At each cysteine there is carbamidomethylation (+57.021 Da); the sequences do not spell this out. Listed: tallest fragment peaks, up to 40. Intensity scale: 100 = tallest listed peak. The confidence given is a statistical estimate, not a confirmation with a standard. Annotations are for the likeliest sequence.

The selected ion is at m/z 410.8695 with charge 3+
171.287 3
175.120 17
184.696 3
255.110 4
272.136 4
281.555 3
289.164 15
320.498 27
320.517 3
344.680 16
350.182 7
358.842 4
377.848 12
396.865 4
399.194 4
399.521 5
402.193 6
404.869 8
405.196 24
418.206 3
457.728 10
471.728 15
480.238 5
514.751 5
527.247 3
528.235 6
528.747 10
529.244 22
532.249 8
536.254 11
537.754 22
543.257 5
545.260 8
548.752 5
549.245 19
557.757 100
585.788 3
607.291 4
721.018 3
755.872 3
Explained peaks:
175.12,y1
272.14,y2-NH3
289.16,y2
320.50,y7+++
344.68,y5++
350.18,b6++
358.84,y8+++
377.85,y9+++
402.19,y6++
404.87,p-H2O+++
405.20,p-NH3+++
418.21,y3
471.73,b8++
480.24,y7++
528.75,b9++
529.24,y8-NH3++
532.25,y4
537.75,y8++
543.26,b5
557.76,y9-NH3++
Interpretation: VGDRDRNENR
Confidence: near certain
Next best: -
Mods: none | Molecular formula: C46H79N21O19 | Calculated monoisotopic mass: 1229.5861 Da | Error: +0.5 ppm | Share of listed intensity explained: 75% | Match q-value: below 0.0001 | Protein: Protein PRRC2C-like (LOC113493000, A0A7E5VE28) | Position in protein: 377-386 | Observed mass: 1229.587 Da

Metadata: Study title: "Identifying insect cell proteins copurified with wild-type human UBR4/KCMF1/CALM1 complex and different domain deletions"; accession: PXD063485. The sample under study is from Trichoplusia ni. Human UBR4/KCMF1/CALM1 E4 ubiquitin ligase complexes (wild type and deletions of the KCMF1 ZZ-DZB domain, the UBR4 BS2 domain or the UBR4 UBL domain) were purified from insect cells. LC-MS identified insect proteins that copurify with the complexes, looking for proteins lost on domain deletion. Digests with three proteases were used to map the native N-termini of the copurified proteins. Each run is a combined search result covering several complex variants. Proteins were proteolysed with trypsin. Instrument: Orbitrap Exploris 480, HCD.